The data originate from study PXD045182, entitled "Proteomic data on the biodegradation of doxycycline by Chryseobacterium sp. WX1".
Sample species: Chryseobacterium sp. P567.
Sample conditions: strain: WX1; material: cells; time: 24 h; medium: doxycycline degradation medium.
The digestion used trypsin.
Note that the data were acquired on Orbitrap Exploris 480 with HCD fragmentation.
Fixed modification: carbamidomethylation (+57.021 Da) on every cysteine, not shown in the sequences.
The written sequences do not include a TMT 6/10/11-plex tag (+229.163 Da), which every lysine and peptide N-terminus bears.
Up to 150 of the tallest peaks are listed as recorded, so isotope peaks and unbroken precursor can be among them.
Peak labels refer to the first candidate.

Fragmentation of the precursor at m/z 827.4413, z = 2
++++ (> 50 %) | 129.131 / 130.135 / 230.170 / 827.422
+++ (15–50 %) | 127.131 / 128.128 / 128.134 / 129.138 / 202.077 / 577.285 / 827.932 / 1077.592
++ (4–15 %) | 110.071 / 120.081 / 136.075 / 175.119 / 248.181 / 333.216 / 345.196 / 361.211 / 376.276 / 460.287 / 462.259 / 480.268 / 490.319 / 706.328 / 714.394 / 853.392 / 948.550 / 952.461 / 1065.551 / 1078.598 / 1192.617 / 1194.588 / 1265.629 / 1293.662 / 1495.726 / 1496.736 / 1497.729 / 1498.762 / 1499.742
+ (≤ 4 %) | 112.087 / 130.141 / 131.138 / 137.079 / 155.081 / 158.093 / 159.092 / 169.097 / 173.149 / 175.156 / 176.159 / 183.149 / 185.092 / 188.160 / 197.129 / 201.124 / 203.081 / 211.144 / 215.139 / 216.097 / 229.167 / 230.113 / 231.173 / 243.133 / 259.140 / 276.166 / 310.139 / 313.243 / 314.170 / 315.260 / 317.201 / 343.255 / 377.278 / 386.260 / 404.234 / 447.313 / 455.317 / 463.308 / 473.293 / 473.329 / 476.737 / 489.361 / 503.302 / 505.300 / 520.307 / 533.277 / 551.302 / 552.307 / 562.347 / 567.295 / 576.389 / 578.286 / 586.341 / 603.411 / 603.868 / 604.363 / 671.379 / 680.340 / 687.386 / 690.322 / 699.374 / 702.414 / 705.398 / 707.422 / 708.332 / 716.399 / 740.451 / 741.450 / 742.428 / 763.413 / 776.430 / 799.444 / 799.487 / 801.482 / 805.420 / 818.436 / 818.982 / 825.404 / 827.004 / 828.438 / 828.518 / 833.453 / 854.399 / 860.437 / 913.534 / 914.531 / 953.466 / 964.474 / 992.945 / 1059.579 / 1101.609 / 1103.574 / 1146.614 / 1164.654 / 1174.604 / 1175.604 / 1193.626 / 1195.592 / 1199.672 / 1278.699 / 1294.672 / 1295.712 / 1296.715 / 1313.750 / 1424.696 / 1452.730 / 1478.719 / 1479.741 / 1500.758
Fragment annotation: 175.119: y1+ +R, 276.166: y2+ +T, 460.287: y4+ +AI, 702.414: y6+ +LE, 801.482: y7+ +V, 948.550: y8+ +F, 1077.592: y9+ +E, 1192.617: y10+ +N[+0.9840], 1293.662: y11+ +T, 361.211: b1+ +M, 462.259: b2+ +T, 577.285: b3+ +N[+0.9840], 706.328: b4+ +E, 853.392: b5+ +F, 952.461: b6+ +V, 1065.551: b7+ +L, 1194.588: b8+ +E, 1265.629: b9+ +A, 158.093: y1-NH3+, 259.140: y2-NH3+, 1059.579: y9-H2O+, 1174.604: y10-H2O+, 333.216: a1+, 825.404: a5+, 818.436: prec-H2O++, 314.170: internal LEA, 112.087: immonium R-NH3, 120.081: immonium F, 230.170: whole tag, 127.131: reporter ion, 128.128: reporter ion, 128.134: reporter ion, 129.131: reporter ion, 129.138: reporter ion, 130.135: reporter ion, 130.141: reporter ion, 131.138: reporter ion, 231.173: whole tag M+1, 578.286: b3+ M+1, 854.399: b5+ M+1, 953.466: b6+ M+1, 1078.598: y9+ M+1, 1175.604: y10-H2O+ M+1, 1193.626: y10+ M+1, 1195.592: b8+ M+1, 1294.672: y11+ M+1
Putative peptide: MTN[+0.9840]EFVLEAITR - 0.99
Mods: deamidation on N3 | Intensity explained: 56% | Cleavages seen: 11 of 11 | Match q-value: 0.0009 | Precursor neutral mass: 1652.868 Da | Order not shown by the fragments: none